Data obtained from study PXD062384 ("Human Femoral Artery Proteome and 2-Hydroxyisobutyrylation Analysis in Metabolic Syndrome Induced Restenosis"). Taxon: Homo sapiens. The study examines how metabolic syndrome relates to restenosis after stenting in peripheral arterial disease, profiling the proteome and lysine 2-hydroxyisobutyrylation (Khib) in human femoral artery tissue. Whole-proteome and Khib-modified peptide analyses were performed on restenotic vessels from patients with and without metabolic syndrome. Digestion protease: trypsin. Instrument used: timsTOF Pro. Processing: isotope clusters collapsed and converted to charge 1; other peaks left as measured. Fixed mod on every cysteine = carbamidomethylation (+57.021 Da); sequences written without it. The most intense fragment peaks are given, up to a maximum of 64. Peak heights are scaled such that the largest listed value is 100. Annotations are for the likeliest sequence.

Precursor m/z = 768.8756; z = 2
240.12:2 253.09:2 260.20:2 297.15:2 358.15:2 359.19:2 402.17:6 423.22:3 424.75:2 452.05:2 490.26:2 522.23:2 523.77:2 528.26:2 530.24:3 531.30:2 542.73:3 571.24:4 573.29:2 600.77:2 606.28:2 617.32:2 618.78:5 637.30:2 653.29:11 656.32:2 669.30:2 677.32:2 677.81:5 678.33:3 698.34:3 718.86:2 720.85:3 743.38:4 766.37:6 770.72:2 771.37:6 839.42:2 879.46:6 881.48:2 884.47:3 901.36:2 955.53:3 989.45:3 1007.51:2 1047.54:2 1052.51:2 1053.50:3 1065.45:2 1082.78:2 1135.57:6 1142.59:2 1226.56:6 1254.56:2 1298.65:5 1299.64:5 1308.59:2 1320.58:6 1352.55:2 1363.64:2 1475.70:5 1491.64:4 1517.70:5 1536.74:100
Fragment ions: y5 653.29 | y6 +L 766.37 | y7 +L 879.46 | y8 +Q 1007.51 | y9 +Q 1135.57 | y10 +Y 1298.65 | b3 +THY 402.17 | b4 +Q 530.24 | b6 +QL 771.37 | b7 +L 884.47 | parent 1536.74
Sequence: THYQQLLAYEDR, near certain
PTMs: none | Calculated monoisotopic mass: 1535.7369 Da | Share of listed intensity explained: 53% | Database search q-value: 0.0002 | Observed mass: 1535.737 Da